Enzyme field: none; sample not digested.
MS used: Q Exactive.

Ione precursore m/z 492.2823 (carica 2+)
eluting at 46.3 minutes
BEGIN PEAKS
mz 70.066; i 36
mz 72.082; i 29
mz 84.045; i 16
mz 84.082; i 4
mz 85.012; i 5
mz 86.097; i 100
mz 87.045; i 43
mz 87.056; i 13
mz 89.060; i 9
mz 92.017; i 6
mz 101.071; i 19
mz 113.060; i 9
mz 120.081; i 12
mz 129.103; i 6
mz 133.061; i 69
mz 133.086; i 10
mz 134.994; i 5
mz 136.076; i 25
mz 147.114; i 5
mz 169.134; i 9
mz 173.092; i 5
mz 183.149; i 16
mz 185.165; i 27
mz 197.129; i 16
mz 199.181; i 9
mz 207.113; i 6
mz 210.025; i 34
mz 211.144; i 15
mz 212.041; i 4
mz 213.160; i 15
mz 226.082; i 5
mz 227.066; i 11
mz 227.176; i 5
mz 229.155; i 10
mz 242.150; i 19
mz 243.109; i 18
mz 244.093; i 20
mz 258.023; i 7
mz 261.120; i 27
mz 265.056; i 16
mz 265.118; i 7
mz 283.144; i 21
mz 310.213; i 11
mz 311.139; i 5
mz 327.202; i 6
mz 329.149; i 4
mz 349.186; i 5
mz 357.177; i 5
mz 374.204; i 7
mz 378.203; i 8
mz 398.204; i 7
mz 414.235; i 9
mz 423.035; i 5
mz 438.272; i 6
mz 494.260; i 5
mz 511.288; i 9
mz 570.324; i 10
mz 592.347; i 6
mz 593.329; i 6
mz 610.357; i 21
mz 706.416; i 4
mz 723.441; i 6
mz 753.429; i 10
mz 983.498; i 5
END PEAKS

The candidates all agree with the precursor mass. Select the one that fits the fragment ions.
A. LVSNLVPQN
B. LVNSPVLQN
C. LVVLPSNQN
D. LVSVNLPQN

Option B.

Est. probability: 99%
Fragment annotation:
70.066 → imm P
72.082 → imm V
84.045 → imm Q-NH3
86.097 → imm L/I
87.056 → imm N
101.071 → imm Q
133.061 → y1+
169.134 → internal-PV-CO
185.165 → a2+
197.129 → internal-PV
213.160 → b2+
242.150 → internal-LQ
243.109 → y2-H2O+
244.093 → y2-NH3+
261.120 → y2+
310.213 → internal-PVL
327.202 → b3+
357.177 → y3-NH3+
374.204 → y3+
398.204 → internal-VNSP
414.235 → b4+
438.272 → internal-PVLQ
494.260 → b5-NH3+
511.288 → b5+
570.324 → y5+
592.347 → b6-H2O+
593.329 → b6-NH3+
610.357 → b6+
706.416 → b7-NH3+
723.441 → b7+